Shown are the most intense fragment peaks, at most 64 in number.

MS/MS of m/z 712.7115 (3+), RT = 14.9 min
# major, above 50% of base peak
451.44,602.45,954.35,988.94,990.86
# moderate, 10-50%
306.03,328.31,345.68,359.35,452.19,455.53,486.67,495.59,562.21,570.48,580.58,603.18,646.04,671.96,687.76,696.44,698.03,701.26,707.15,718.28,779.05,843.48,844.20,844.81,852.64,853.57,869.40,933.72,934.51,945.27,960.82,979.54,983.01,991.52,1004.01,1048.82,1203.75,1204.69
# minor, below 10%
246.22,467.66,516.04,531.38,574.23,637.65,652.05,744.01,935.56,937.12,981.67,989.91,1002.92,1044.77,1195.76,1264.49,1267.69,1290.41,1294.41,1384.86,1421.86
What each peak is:
359.35  y3²⁺
451.44  y1
467.66  y5²⁺
495.59  b6²⁺
580.58  y2
602.45  b8²⁺
646.04  b9²⁺
707.15  precursor-H2O³⁺
779.05  b11²⁺
843.48  b12²⁺
933.72  y5
1048.82  y6
1203.75  b8
1204.69  b8 M+1
Matches:
* (+304.21)-DREVNAVDSEHEK(+304.21): very high
Mods: a TMTpro tag on the N-terminus and a TMTpro tag on K13
Calculated mass: 2135.1104 Da
Precursor mass error: +1.1 ppm
Matched intensity: 38%
Bond coverage: 7 of 12
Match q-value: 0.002
Source protein: Insulin-degrading enzyme (Ide, Q9JHR7)
Protein positions: 180-192
Species: Mus musculus
Order not fixed by the main ion series: D1-A6

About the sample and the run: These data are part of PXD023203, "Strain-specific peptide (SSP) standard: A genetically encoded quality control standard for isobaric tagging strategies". Taxon: Mus musculus. Sample conditions: material: liver; mixed channels: liver from 8 mouse strains (129S1/SvImJ, A/J, C57BL/6J, CAST/EiJ, NOD/ShiLtJ, NZO/HlLtJ, PWK/PhJ, WSB/EiJ). The peptides result from digestion with trypsin. Instrument and fragmentation method: Orbitrap Eclipse, CID. Fragment tolerance: 0.5 m/z.